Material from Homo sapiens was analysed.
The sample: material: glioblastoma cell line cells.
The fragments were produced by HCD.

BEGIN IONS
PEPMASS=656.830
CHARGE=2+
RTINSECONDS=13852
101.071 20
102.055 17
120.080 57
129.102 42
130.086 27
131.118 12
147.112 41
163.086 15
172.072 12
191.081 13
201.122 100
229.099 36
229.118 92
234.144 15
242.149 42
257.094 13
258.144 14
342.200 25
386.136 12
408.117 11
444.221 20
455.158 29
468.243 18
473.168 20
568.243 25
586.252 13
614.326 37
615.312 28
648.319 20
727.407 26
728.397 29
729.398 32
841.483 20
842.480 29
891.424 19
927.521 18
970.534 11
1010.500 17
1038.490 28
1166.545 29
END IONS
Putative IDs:
1. QKESIMQSFSK, 0.90
Mods: none | Matched intensity: 29% | Bond coverage: 3 of 10 | Precursor neutral mass: 1311.645 Da | Order not shown by the fragments: Q1-Q7, S8-F9
Fragment matches: 147.112 = y1 +K, 234.144 = y2 +S, 468.243 = y4 +SF, 1166.545 = b10, 129.102 = y1-H2O, 130.086 = y1-NH3, 1038.490 = y9-H2O, 101.071 = a1, 648.319 = prec-NH3 2+, 102.055 = imm. E, 120.080 = imm. F